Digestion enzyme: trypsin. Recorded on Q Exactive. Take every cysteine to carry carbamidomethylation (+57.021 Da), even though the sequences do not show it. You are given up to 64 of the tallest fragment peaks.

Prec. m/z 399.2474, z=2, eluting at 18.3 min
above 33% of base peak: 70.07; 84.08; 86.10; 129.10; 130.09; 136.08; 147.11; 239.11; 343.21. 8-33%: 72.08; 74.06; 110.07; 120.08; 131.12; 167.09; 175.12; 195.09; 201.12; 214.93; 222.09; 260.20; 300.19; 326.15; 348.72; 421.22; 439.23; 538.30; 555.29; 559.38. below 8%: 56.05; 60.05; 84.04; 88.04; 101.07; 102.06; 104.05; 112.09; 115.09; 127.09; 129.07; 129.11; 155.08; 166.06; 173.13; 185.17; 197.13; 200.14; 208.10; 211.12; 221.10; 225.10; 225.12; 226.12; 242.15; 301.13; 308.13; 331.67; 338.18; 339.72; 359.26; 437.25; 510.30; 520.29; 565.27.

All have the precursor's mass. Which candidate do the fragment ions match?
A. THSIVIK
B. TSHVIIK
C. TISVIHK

The answer is THSIVIK, option A.

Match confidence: confident
Ions assigned: {"y1": 147.11, "y2": 260.20, "y3": 359.26, "y5": 559.38, "y6++": 348.72, "b2": 239.11, "b3": 326.15, "b4": 439.23, "b5": 538.30, "y1-H2O": 129.10, "y1-NH3": 130.09, "y6-H2O++": 339.72, "b2-H2O": 221.10, "b3-H2O": 308.13, "b4-H2O": 421.22, "b5-H2O": 520.29, "a1": 74.06, "a2": 211.12, "a5": 510.30, "int. SI-CO": 173.13, "int. SI": 201.12, "int. HS": 225.10, "int. SIV": 300.19, "int. HSI": 338.18, "int. HSIV": 437.25, "immonium S": 60.05, "immonium V": 72.08, "immonium K-NH3": 84.08, "immonium L/I": 86.10, "immonium H": 110.07}